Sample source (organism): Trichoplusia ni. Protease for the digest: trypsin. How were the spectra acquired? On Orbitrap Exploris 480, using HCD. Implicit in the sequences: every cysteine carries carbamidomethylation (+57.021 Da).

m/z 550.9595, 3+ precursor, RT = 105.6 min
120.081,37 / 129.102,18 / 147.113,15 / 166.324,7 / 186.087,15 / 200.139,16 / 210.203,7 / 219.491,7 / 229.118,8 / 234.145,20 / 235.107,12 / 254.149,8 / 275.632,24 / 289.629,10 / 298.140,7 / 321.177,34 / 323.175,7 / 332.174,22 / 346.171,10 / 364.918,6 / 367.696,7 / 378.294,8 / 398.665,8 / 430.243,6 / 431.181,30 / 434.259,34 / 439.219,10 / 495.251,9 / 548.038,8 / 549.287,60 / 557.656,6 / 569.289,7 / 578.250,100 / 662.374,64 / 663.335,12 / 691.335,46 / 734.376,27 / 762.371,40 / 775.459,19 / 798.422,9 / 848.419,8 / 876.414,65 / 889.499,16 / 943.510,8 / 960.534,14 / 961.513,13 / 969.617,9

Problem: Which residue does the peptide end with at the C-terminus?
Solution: Residue: lysine (K).

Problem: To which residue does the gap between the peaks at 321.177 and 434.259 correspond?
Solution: Observed 113.082, residue mass 113.084, matched to leucine or isoleucine (L/I).

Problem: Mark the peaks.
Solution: 120.081: F immonium, 129.102: y1-H2O, 147.113: y1, 186.087: int(AN), 229.118: int(LD), 234.145: y2, 289.629: b4^2, 321.177: y3, 323.175: y6-NH3^2, 346.171: b5^2, 431.181: b3, 434.259: y4, 495.251: b8^2, 549.287: y5, 578.250: b4, 662.374: y6, 663.335: a5, 691.335: b5, 734.376: a6, 762.371: b6, 775.459: y7, 848.419: a7, 876.414: b7, 889.499: y8, 943.510: y9-NH3, 960.534: y9

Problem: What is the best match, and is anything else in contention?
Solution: CRNFLANLLDLSSK (prob. 99%)